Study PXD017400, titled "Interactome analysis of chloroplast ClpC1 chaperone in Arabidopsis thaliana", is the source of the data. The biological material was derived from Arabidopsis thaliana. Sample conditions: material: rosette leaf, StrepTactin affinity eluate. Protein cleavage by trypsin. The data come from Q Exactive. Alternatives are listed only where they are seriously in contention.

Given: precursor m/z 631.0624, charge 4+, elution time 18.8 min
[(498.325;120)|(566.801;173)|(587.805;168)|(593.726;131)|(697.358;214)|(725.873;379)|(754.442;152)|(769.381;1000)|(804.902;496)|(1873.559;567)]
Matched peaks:
566.801  y10^2
697.358  y13^2
725.873  y14^2
769.381  y15^2
804.902  y16^2
Peptide matches:
1. SFSKGFQMASGGGFSSKRESVSPR - about even
Measured neutral mass: 2520.220 Da